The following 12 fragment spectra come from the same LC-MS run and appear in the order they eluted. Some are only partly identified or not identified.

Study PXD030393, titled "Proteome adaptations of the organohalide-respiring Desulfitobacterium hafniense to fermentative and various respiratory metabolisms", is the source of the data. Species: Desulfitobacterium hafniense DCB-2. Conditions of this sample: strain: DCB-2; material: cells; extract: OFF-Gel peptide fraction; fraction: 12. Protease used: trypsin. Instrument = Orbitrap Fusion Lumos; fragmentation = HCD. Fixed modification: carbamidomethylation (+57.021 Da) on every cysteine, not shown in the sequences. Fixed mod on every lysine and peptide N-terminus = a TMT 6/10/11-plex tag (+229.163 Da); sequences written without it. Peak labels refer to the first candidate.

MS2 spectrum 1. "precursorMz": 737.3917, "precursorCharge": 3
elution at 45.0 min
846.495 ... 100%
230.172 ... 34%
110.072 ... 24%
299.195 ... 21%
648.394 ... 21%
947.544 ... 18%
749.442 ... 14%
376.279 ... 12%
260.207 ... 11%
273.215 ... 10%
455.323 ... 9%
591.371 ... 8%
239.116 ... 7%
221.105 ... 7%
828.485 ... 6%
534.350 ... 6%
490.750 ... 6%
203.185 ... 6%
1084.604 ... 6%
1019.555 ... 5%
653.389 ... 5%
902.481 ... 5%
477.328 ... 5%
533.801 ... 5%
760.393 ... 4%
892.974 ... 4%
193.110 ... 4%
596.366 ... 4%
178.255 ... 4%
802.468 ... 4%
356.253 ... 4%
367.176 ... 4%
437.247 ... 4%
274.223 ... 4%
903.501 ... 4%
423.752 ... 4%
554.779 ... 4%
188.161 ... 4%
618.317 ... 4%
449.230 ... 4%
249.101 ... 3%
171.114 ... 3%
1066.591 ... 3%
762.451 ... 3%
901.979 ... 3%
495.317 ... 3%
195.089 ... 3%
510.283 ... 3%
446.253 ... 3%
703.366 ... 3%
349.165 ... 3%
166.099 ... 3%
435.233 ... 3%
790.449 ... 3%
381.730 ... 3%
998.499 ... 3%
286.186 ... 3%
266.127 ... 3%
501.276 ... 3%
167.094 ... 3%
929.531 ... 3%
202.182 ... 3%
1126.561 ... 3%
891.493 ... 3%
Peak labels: {"376.279": "y1 +K", "477.328": "y2 +T", "534.350": "y3 +G", "591.371": "y4 +G", "648.394": "y5 +G", "749.442": "y6 +T", "846.495": "y7 +P", "423.752": "y7++", "947.544": "y8 +T", "1084.604": "y9 +H", "703.366": "b4", "760.393": "b5 +G", "449.230": "b6++ +H", "998.499": "b7 +T", "1126.561": "b8 +Q", "828.485": "y7-H2O", "929.531": "y8-H2O", "1066.591": "y9-H2O", "533.801": "y9-H2O++", "901.979": "y16-H2O++", "490.750": "b7-H2O++", "554.779": "b8-H2O++", "167.094": "int(GH-CO)", "195.089": "int(GH)", "221.105": "int(HT-H2O)", "239.116": "int(HT)", "266.127": "int(QH)", "349.165": "int(HTQ-H2O)", "367.176": "int(HTQ)", "110.072": "imm H", "230.172": "tag ion", "902.481": "y16-H2O++ M+1"}
What it could be:
- CP[+15.9949]VTGHTQHTPTGGGTK (moderate)

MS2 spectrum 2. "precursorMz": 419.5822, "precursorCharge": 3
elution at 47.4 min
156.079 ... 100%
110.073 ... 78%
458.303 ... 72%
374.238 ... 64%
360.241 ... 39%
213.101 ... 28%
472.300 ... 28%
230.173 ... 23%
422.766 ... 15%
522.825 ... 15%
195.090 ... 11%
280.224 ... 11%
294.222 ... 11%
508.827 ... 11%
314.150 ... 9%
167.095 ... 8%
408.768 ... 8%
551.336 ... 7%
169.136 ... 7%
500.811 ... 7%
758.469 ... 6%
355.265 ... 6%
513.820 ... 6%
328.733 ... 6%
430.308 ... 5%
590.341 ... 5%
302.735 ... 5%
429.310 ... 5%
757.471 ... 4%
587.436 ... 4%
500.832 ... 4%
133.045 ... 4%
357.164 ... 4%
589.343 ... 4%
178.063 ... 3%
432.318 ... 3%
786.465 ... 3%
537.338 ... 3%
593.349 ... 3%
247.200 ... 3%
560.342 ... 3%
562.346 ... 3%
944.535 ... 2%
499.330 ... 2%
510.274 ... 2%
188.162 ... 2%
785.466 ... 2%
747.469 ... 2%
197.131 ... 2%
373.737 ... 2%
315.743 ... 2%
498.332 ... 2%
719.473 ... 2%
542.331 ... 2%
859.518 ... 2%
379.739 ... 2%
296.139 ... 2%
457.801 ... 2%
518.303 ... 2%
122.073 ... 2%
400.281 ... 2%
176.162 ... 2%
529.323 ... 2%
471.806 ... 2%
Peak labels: {"156.079": "y1 +H", "213.101": "y2 +G", "314.150": "y3 +T", "510.274": "y5 +PV", "587.436": "b1 +K", "294.222": "b1++", "747.469": "b2 +C", "374.238": "b2++", "422.766": "b3++ +P", "472.300": "b4++ +V", "522.825": "b5++ +T", "551.336": "b6++ +G", "195.090": "y2-H2O", "296.139": "y3-H2O", "513.820": "b5-H2O++", "542.331": "b6-H2O++", "719.473": "a2", "169.136": "int(PV-CO)", "197.131": "int(PV)", "357.164": "int(CPV)", "110.073": "imm H", "133.045": "imm C(cam)", "230.173": "tag ion"}
What it could be:
- KCPVTGH (very high)
Matched intensity: 62%
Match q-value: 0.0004
Source protein: Catalase-peroxidase (katG, Q24YU1)

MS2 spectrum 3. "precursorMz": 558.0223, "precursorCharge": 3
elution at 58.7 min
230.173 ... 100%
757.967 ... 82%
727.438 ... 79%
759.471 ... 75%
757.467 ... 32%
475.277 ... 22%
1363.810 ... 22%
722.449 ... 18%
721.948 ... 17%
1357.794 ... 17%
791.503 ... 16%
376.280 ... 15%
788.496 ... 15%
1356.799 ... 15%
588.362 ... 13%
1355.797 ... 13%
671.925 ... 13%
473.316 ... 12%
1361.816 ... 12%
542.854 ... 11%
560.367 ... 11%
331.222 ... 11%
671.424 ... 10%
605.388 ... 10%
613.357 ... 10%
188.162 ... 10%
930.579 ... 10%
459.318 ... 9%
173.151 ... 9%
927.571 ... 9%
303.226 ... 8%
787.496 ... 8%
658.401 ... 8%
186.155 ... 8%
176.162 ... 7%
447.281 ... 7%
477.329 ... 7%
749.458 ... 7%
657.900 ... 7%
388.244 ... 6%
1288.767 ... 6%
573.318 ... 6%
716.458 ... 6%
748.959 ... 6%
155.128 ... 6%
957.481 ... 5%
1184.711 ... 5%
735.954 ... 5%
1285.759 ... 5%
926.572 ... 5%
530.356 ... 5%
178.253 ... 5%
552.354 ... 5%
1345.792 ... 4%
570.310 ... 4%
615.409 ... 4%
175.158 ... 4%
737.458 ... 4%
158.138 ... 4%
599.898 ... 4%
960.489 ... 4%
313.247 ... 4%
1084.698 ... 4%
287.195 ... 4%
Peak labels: {"376.280": "y1 +K", "477.329": "y2 +T", "727.438": "y4 +PH[+15.9949]", "1084.698": "y5 +K", "542.854": "y5++", "671.424": "y8++ +GSI", "331.222": "b1 +T", "388.244": "b2 +G", "475.277": "b3 +S", "588.362": "b4 +I", "473.316": "b5++ +K", "459.318": "y2-H2O", "613.357": "y3-NH3", "303.226": "a1", "447.281": "a3", "560.367": "a4", "615.409": "int(GSIK)", "230.173": "tag ion", "671.925": "y8++ M+1"}
What it could be:
- TGSIKPH[+15.9949]TK (low)
- TGSIKP[+15.9949]HTK (very low)
The peaks do not settle the modification site.

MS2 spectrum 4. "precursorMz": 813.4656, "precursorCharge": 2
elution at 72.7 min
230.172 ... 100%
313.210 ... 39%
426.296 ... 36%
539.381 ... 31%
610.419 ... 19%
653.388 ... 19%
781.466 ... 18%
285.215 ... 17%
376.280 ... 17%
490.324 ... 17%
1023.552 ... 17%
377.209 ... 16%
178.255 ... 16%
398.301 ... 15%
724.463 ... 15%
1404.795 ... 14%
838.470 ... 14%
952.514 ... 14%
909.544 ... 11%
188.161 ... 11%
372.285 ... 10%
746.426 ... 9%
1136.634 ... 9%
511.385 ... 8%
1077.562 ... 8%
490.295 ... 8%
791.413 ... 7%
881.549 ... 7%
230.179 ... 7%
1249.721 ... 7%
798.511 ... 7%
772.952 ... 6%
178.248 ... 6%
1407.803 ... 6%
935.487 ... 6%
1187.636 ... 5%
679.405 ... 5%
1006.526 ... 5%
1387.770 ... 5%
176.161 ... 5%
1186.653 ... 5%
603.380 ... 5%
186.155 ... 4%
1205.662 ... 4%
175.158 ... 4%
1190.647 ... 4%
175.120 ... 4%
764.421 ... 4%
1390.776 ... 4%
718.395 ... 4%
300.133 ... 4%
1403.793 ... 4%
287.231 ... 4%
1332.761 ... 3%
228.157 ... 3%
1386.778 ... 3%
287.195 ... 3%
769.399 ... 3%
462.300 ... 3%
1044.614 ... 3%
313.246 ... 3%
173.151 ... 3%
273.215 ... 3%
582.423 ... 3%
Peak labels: {"376.280": "y1 +K", "490.324": "y2 +N", "653.388": "y3 +Y", "838.470": "y5 +GQ", "952.514": "y6 +N", "1023.552": "y7 +A", "1136.634": "y8 +L", "1249.721": "y9 +L", "377.209": "b1 +M[+15.9949]", "490.295": "b2 +L", "603.380": "b3 +L", "764.421": "y4-NH3", "935.487": "y6-NH3", "1006.526": "y7-NH3", "426.296": "b2-CH4SO", "539.381": "b3-CH4SO", "610.419": "b4-CH4SO", "724.463": "b5-CH4SO", "909.544": "b7-CH4SO", "1186.653": "b9-CH4SO", "462.300": "a2", "781.466": "parent-CH4SO++", "300.133": "int(NGQ)", "230.172": "tag ion"}
What it could be:
- M[+15.9949]LLANGQYNK (very high)
Matched intensity: 58%
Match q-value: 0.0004
Source protein: Glycosyl transferase family 2 (Dhaf_4188, B8FTV3)

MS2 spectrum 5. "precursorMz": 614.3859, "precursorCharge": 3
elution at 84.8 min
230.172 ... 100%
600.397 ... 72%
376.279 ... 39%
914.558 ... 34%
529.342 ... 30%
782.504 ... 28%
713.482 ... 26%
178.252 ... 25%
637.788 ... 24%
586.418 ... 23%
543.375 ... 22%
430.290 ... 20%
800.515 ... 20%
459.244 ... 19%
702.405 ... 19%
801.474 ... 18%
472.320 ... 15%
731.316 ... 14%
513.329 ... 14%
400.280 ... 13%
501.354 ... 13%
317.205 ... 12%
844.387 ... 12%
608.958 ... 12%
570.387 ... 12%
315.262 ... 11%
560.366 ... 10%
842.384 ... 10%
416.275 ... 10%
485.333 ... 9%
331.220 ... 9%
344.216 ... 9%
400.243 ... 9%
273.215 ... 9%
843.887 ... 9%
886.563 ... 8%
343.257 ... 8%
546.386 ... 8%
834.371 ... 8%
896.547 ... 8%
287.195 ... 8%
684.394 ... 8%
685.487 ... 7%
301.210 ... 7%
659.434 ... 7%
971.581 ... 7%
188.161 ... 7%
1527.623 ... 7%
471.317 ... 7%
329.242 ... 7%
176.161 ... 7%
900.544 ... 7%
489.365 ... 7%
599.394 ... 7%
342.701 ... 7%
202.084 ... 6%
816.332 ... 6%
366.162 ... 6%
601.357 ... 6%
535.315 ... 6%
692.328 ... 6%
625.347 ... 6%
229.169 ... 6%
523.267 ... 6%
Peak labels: {"376.279": "y1 +K", "489.365": "y2 +I", "586.418": "y3 +P", "329.242": "b1 +V", "430.290": "b2 +T", "601.357": "b4 +GN", "702.405": "b5 +T", "801.474": "b6 +V", "900.544": "b7 +V", "971.581": "b8 +A", "684.394": "b5-H2O", "230.172": "tag ion"}
What it could be:
- VTGNTVVAVGQPIK (very high)
Matched intensity: 28%
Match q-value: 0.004
Source protein: Methyl-accepting chemotaxis sensory transducer with Cache sensor (Dhaf_3311, B8G2H9)

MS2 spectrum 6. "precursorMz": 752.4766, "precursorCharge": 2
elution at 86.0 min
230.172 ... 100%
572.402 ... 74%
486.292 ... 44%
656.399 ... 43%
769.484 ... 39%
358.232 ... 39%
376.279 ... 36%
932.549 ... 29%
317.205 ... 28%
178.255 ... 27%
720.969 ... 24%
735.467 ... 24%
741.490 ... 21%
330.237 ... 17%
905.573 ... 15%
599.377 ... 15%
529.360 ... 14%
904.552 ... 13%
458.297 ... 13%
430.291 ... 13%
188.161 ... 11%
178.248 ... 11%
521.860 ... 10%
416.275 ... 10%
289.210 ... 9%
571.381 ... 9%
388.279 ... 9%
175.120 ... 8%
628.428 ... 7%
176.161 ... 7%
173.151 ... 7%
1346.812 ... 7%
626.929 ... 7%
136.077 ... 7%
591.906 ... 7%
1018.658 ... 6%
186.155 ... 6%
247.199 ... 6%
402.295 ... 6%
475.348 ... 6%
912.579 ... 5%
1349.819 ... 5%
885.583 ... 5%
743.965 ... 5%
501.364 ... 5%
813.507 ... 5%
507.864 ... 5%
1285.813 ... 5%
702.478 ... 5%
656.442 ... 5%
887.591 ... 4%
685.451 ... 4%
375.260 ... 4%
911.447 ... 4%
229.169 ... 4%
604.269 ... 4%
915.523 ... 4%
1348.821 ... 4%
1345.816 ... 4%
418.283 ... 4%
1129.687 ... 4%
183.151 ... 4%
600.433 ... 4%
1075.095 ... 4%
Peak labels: {"376.279": "y1 +K", "475.348": "y2 +V", "572.402": "y3 +P", "735.467": "y4 +Y", "905.573": "y6 +GL", "1018.658": "y7 +L", "358.232": "b1 +Q", "486.292": "b2 +Q", "599.377": "b3 +L", "656.399": "b4 +G", "769.484": "b5 +L", "932.549": "b6 +Y", "1129.687": "y8-NH3", "915.523": "b6-NH3", "330.237": "a1", "458.297": "a2", "571.381": "a3", "741.490": "a5", "904.552": "a6", "743.965": "parent-NH3++", "136.077": "imm Y", "230.172": "tag ion"}
What it could be:
- QQLGLYPVK (very high)
Matched intensity: 63%
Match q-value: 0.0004
Source protein: Efflux transporter, RND family, MFP subunit (Dhaf_4521, B8FWM4)

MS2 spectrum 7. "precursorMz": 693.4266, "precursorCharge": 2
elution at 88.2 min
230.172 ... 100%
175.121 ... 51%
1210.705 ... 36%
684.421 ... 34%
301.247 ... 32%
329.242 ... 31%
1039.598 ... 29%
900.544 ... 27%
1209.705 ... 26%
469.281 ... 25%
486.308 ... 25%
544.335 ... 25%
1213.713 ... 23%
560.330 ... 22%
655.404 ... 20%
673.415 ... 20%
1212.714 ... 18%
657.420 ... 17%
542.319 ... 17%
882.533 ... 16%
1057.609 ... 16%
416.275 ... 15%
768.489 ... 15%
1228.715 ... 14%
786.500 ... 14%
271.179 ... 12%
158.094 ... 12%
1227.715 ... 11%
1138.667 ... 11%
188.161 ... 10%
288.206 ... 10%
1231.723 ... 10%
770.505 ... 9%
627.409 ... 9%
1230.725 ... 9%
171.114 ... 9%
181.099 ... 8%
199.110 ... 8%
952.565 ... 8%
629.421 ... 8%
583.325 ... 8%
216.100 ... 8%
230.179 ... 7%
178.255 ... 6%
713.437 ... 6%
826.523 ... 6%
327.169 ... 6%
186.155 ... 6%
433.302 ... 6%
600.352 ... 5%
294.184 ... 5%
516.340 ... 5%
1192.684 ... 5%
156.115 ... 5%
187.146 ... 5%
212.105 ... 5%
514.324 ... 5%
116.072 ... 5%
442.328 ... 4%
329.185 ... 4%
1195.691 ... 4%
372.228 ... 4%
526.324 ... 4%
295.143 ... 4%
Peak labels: nothing assigned
What it could be: not identified

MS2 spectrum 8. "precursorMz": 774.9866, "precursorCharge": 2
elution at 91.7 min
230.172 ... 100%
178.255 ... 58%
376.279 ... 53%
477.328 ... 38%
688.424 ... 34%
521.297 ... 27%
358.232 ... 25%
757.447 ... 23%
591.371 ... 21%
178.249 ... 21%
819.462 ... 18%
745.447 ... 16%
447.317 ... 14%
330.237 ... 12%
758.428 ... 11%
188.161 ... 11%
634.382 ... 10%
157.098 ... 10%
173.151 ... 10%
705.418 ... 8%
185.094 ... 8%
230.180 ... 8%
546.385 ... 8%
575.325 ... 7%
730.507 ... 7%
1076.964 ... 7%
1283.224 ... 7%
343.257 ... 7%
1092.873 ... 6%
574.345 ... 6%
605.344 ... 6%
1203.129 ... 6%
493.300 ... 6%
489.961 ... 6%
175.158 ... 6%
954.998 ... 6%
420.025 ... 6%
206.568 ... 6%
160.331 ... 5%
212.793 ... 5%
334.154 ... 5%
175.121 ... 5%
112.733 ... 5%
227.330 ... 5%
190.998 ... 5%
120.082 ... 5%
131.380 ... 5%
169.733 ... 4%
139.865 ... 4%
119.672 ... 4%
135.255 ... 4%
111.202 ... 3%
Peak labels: {"376.279": "y1 +K", "447.317": "y2 +A", "546.385": "y3 +V", "730.507": "y5 +LA", "358.232": "b1 +Q", "521.297": "b2 +Y", "634.382": "b3 +L", "705.418": "b4 +A", "819.462": "b5 +N", "330.237": "a1", "493.300": "a2", "230.172": "tag ion"}
What it could be:
- QYLANLAVAK (very high)
Matched intensity: 41%
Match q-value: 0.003
Source protein: RNA-binding protein KhpB (khpB, B8G0L4)

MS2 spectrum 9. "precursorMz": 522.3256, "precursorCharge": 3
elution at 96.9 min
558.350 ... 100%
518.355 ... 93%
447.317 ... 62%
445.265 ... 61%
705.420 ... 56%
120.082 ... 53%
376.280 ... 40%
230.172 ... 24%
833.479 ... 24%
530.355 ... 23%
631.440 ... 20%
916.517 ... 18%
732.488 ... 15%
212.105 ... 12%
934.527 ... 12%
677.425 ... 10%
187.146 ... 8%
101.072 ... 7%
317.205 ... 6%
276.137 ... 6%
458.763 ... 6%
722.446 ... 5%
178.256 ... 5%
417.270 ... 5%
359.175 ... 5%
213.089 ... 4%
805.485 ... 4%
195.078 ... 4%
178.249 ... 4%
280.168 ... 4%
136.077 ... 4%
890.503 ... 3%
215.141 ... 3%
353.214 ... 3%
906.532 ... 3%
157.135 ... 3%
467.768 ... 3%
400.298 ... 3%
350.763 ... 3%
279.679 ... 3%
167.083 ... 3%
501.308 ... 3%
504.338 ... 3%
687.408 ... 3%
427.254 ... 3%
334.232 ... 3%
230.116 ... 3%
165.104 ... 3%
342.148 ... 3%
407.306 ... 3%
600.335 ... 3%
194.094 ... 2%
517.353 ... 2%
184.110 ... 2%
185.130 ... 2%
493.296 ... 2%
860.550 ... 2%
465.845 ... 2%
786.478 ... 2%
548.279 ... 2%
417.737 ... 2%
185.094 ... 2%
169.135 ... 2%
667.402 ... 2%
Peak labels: {"376.280": "y1 +K", "447.317": "y2 +A", "518.355": "y3 +A", "631.440": "y4 +L", "732.488": "y5 +T", "860.550": "y6 +Q", "317.205": "b1 +S", "445.265": "b2 +Q", "558.350": "b3 +L", "705.420": "b4 +F", "833.479": "b5 +Q", "934.527": "b6 +T", "427.254": "b2-H2O", "687.408": "b4-H2O", "916.517": "b6-H2O", "417.270": "a2", "530.355": "a3", "677.425": "a4", "805.485": "a5", "906.532": "a6", "157.135": "int(LA-CO)", "185.130": "int(LA)", "187.146": "int(TL-CO)", "212.105": "int(QT-H2O)", "215.141": "int(TL)", "230.116": "int(QT)", "276.137": "int(FQ)", "101.072": "imm Q", "120.082": "imm F", "230.172": "tag ion"}
What it could be:
- SQLFQTLAAK (very high)
Matched intensity: 87%
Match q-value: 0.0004
Source protein: Uncharacterized protein (Dhaf_1151, B8G0Z5)

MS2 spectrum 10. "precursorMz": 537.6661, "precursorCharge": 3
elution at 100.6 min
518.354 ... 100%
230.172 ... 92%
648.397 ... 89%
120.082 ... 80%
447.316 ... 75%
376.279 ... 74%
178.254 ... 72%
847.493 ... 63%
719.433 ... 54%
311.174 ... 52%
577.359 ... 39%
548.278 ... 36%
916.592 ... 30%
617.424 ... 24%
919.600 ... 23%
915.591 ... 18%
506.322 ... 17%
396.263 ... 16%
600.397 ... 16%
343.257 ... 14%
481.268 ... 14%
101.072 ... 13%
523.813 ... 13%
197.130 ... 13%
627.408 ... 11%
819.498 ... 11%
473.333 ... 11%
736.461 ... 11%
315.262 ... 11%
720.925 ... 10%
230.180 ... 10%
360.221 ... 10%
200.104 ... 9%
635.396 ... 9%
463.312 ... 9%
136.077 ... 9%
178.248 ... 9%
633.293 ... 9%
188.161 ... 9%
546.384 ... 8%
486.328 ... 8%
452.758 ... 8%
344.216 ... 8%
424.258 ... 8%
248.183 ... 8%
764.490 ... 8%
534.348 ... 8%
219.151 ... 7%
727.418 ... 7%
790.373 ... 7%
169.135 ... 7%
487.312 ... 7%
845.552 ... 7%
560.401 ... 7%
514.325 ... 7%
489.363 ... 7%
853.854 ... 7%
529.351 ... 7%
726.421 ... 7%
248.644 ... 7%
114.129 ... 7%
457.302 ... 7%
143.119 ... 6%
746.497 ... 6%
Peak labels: {"376.279": "y1 +K", "447.316": "y2 +A", "518.354": "y3 +A", "617.424": "y4 +V", "764.490": "y5 +F", "343.257": "b1 +L", "506.322": "b2 +Y", "577.359": "b3 +A", "648.397": "b4 +A", "719.433": "b5 +A", "847.493": "b6 +Q", "600.397": "y4-NH3", "315.262": "a1", "819.498": "a6", "200.104": "int(AQ)", "101.072": "imm Q", "120.082": "imm F", "136.077": "imm Y", "230.172": "tag ion"}
What it could be:
- LYAAAQFVAAK (very high)
Matched intensity: 58%
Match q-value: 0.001
Source protein: CoA-substrate-specific enzyme activase (Dhaf_2933, B8FYN3)

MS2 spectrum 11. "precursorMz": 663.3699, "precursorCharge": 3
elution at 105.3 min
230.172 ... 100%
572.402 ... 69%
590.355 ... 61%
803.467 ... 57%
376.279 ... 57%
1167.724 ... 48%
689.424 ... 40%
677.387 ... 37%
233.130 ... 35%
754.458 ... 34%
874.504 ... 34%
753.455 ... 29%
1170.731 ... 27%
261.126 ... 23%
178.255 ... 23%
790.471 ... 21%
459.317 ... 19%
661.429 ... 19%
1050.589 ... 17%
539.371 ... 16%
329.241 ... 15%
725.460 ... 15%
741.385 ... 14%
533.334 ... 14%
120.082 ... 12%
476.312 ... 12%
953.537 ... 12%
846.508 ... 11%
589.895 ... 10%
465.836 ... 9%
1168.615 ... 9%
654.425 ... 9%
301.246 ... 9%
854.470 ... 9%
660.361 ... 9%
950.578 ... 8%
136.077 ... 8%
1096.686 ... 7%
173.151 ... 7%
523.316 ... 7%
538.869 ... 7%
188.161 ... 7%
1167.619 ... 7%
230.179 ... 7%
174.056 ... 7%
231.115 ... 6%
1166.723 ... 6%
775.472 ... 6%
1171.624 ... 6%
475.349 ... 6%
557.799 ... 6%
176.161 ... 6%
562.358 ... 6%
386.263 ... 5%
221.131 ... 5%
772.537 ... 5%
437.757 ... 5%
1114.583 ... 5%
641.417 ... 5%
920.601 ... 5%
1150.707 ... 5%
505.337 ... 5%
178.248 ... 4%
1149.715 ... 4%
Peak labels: {"376.279": "y1 +K", "523.316": "y2 +M[+15.9949]", "741.385": "y3 +W[+31.9898]", "854.470": "y4 +I", "1114.583": "y6 +PY", "557.799": "y6++", "329.241": "b1 +V", "476.312": "b2 +F", "533.334": "b3 +G", "590.355": "b4 +G", "689.424": "b5 +V", "803.467": "b6 +N", "874.504": "b7 +A", "459.317": "y2-CH4SO", "677.387": "y3-CH4SO", "790.471": "y4-CH4SO", "953.537": "y5-CH4SO", "1050.589": "y6-CH4SO", "301.246": "a1", "505.337": "a3", "562.358": "a4", "661.429": "a5", "775.472": "a6", "846.508": "a7", "120.082": "imm F", "136.077": "imm Y", "230.172": "tag ion"}
What it could be:
- VFGGVNAPYIW[+31.9898]M[+15.9949]K (high)
Matched intensity: 55%
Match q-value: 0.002
Source protein: LL-diaminopimelate aminotransferase (dapL, Q18T09)

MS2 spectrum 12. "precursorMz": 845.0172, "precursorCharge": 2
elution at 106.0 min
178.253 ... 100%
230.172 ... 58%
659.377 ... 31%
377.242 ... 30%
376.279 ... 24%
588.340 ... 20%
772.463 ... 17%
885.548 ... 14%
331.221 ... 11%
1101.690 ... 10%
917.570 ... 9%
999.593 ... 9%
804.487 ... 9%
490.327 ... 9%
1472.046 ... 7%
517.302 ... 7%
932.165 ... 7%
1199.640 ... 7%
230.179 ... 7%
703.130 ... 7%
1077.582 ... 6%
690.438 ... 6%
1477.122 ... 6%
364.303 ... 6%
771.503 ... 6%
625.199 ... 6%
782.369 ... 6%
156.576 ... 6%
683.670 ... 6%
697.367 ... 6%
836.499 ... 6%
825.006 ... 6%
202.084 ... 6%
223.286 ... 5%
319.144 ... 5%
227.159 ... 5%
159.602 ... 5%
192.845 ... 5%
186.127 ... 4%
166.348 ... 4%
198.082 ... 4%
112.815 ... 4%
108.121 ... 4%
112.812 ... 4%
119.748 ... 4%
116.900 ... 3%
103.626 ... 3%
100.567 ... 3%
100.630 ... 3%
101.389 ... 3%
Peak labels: {"376.279": "y1 +K", "690.438": "y4 +SNI", "804.487": "y5 +N", "917.570": "y6 +L", "1101.690": "y8 +AI", "331.221": "b1 +T", "517.302": "b2 +W", "588.340": "b3 +A", "659.377": "b4 +A", "772.463": "b5 +I", "885.548": "b6 +L", "999.593": "b7 +N", "836.499": "parent-NH3++", "230.172": "tag ion"}
What it could be:
- TWAAILNSNIK (very high)
Matched intensity: 43%
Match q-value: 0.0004
Source protein: Oligopeptidase F (Dhaf_3050, B8G012)